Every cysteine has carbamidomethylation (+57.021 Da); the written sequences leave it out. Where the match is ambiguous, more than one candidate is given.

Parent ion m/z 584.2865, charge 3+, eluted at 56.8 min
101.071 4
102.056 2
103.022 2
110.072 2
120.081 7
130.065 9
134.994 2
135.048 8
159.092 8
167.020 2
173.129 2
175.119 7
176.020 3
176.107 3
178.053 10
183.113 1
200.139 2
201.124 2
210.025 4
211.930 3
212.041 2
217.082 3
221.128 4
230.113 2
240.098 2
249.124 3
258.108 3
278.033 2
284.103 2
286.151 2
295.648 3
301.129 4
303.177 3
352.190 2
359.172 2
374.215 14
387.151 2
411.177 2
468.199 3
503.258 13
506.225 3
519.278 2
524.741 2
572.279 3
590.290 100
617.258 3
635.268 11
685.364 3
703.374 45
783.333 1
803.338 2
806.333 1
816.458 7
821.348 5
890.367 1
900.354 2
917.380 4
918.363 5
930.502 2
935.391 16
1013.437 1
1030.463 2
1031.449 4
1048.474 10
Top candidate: FTQEEWNLLSEAQR (very strong)
Theoretical neutral mass: 1749.8322 Da; Precursor mass error: +3.1 ppm; Intensity explained: 82%; Bond coverage: 11 of 13; Observed mass: 1749.838 Da; Order not fixed by the main ion series: F1-T2, Q3-E4
What each peak is:
y1	175.12
y2	303.18
y3	374.22
y4	503.26
y5	590.29
y5++	295.65
y6	703.37
y6++	352.19
y7	816.46
y8	930.50
b2	249.12
b4	506.23
b5	635.27
b6	821.35
b7	935.39
b8	1048.47
y2-NH3	286.15
y5-H2O	572.28
y6-H2O	685.36
b3-H2O	359.17
b5-H2O	617.26
b6-H2O	803.34
b7-H2O	917.38
b7-NH3	918.36
b8-H2O	1030.46
b8-NH3	1031.45
a2	221.13
LS-CO internal	173.13
LS-H2O internal	183.11
LS internal	201.12
SE internal	217.08
TQ internal	230.11
QE-H2O internal	240.10
QE internal	258.11
WN internal	301.13
QEE internal	387.15
imm Q	101.07
imm E	102.06
imm F	120.08
imm W	159.09

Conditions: The sample analysed here came from Homo sapiens. Conditions of this sample: strain: U2OS; material: cells; method: Q Exactive HF; fraction: F3. The protease here was trypsin. Tandem mass spectra were obtained by HCD.